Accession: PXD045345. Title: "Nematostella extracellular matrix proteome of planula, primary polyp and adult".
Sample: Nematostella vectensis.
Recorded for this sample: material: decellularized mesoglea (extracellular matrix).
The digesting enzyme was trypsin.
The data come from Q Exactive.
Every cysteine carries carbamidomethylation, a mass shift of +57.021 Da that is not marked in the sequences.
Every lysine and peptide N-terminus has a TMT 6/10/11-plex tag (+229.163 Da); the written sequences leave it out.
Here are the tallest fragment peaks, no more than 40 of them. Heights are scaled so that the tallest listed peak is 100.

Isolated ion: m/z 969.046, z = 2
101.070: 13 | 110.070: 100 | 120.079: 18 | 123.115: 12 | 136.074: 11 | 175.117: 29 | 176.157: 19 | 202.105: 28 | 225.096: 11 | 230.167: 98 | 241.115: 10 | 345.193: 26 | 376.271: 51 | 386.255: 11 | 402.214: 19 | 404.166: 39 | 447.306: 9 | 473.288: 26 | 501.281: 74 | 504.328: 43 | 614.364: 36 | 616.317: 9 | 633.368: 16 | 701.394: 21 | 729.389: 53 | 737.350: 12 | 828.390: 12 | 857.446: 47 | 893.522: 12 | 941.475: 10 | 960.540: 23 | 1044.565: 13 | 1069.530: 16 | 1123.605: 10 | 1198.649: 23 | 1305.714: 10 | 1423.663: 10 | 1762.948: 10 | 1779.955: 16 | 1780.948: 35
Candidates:
1. DGVLSLTEFLEGAK 99%
Chemical formula: C82[13C]8H147N17[15N]2O27
Calculated mass: 1936.0923 Da
Matched intensity: 46%
Fragment assignments:
- 120.079: F immonium
- 230.167: tag ion
- 345.193: b1
- 376.271: y1
- 402.214: b2
- 447.306: y2
- 473.288: a3
- 501.281: b3
- 504.328: y3
- 614.364: b4
- 633.368: y4
- 701.394: b5
- 893.522: y6
- 1044.565: b8
- 1123.605: y8
- 1305.714: y10-18